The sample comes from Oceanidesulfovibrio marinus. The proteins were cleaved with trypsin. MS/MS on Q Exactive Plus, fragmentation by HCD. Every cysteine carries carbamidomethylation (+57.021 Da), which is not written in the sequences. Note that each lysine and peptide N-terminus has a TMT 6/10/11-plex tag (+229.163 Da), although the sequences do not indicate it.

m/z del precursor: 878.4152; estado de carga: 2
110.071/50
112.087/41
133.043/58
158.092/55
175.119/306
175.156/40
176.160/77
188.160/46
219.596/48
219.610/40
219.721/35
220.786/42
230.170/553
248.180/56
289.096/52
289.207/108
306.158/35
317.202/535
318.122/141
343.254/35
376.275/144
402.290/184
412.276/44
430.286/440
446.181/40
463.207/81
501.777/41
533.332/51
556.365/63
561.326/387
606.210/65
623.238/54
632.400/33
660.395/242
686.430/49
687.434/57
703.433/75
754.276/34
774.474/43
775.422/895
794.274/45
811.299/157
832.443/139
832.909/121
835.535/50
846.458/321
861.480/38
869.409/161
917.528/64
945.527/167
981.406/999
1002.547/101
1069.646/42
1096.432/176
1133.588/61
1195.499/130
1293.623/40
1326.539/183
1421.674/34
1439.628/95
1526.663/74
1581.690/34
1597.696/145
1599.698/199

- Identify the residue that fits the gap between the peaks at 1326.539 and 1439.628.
  Observed 113.089, residue mass 113.084, matched to leucine or isoleucine (L/I).

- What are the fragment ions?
  112.087: immonium R-NH3
133.043: immonium C(cam)
158.092: y1-NH3
175.119: y1
230.170: cleaved tag
289.096: internal CGA
289.207: a1
317.202: b1
318.122: y2-NH3
402.290: a2
412.276: b2-H2O
430.286: b2
446.181: y4-NH3
463.207: y4
533.332: a3
561.326: b3
606.210: y5-NH3
623.238: y5
632.400: a4
660.395: b4
754.276: y6
775.422: b5
794.274: y7-NH3
811.299: y7
832.443: b6
869.409: parent-H2O²⁺
917.528: a7
945.527: b7
981.406: y9
1002.547: b8
1096.432: y10
1133.588: b9
1195.499: y11
1293.623: b10
1326.539: y12
1421.674: b12
1439.628: y13

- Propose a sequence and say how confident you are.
  SIMVDGIGMCGACR, probability 0.99